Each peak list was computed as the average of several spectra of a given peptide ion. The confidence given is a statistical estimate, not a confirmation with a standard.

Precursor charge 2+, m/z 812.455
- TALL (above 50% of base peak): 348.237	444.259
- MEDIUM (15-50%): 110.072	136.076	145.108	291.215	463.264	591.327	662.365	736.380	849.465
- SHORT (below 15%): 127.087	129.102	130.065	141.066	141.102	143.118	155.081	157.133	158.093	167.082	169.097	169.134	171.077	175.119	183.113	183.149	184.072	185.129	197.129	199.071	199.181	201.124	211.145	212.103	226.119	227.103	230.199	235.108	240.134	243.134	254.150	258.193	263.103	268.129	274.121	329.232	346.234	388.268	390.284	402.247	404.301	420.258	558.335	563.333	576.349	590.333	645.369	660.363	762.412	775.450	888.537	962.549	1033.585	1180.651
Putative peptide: [iTRAQ4plex]-LADFALLC[Carbamidomethyl]LDGK[iTRAQ4plex] [near certain, 99%]
PTMs: an iTRAQ 4-plex tag on the N-terminus, carbamidomethylation on C8 and an iTRAQ 4-plex tag on K12
Elemental formula: C68[13C]6H122N16[15N]2O20S
Theoretical neutral mass: 1622.8945 Da
Share of listed intensity explained: 72%
Backbone bonds with an ion: 11 of 11
Order not fixed by the main ion series: none
Assigned peaks:
- tag ion, 145.108
- internal AL-CO, 157.133
- internal AL, 185.129
- a1, 230.199
- internal DF-CO, 235.108
- b1, 258.193
- internal DF, 263.103
- internal LC[Carbamidomethyl], 274.121
- y1, 291.215
- b2, 329.232
- y2, 348.237
- b3, 444.259
- y3, 463.264
- y4-H2O, 558.335
- a4, 563.333
- y4, 576.349
- b4, 591.327
- b5, 662.365
- y5, 736.380
- b6, 775.450
- y6, 849.465
- b7, 888.537
- y7, 962.549
- y8, 1033.585
- y9, 1180.651

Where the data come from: Sample source (organism): Plasmodium falciparum. The fragments were produced by HCD.